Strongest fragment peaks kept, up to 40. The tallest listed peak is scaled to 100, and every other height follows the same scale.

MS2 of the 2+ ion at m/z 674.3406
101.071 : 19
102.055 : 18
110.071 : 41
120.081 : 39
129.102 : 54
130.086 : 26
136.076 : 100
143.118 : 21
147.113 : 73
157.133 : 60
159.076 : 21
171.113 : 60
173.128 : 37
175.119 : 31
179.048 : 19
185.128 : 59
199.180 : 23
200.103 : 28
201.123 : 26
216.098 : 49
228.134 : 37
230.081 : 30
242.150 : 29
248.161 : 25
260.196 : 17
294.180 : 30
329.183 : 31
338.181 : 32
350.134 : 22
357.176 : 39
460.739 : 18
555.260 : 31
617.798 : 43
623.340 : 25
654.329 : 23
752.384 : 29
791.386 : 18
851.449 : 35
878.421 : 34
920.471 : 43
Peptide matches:
  IGADLSHVFC[Carbamidomethyl]TK [almost certain]
Elemental formula: C59H94N16O18S; Precursor mass error: +1.0 ppm; Explained intensity: 44%; Backbone bonds with an ion: 10 of 11; Neutral mass: 1346.667 Da; Residues the ladder does not order: F9-C10
Fragment assignments: 147.113: y1 | 171.113: b2 | 129.102: y1-H2O | 617.798: y11 2+ | 110.071: H immonium | 357.176: b4 | 120.081: F immonium | 878.421: y7 | 338.181: internal LSH | 555.260: y4 | 329.183: a4 | 242.150: b3 | 130.086: y1-NH3 | 248.161: y2 | 654.329: y5 | 143.118: a2 | 791.386: y6

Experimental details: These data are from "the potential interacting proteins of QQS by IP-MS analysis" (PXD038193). Species of origin: Arabidopsis thaliana. Sample details: material: anthers; time: flower stage 12-15; genotype: wild type; extract: anti-FLAG immunoprecipitation. Protein digestion was performed with trypsin. Precursors were fragmented using HCD; instrument: LTQ.